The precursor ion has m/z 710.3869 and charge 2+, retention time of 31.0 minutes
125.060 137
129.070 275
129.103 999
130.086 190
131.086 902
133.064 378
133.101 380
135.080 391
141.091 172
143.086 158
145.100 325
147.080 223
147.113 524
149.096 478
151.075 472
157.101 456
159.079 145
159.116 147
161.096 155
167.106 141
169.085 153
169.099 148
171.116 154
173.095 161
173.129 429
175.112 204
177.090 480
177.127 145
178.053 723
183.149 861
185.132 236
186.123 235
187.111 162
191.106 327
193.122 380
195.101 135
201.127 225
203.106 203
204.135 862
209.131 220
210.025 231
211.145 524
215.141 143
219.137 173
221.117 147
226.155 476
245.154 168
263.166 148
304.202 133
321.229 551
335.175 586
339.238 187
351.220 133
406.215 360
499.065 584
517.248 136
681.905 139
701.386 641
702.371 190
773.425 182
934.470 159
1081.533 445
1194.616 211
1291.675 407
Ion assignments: 147.113 (y1 +K), 204.135 (y2 +G), 335.175 (y3 +M), 406.215 (y4 +A), 934.470 (y9), 1081.533 (y10 +F), 1194.616 (y11 +I), 1291.675 (y12 +P), 226.155 (b2 +KP), 339.238 (b3 +I), 773.425 (b7), 129.103 (y1-H2O), 130.086 (y1-NH3), 186.123 (y2-H2O), 187.111 (y2-NH3), 517.248 (y5-NH3), 209.131 (b2-NH3), 321.229 (b3-H2O), 701.386 (p-H2O^2)
Call: KPIFGETIQAMGK - 99%
Modifications: none
Molecular formula: C64H106N16O18S
Calculated mass: 1418.7592 Da
Mass error: +0.1 ppm
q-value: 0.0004
Protein's organism: Dictyostelium discoideum
Order taken from the database: G5-T7, I8-Q9

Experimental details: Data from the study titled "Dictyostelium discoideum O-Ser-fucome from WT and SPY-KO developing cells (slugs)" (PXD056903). The sample was prepared from Dictyostelium discoideum. Conditions of this sample: strain: AX3; genotype: wild type; treatment: immunoprecipitation with anti-O-Ser-fucose antibody; extract: anti-FOS immunoprecipitate. The proteins had been digested by trypsin. Acquisition: HCD on Q Exactive Plus.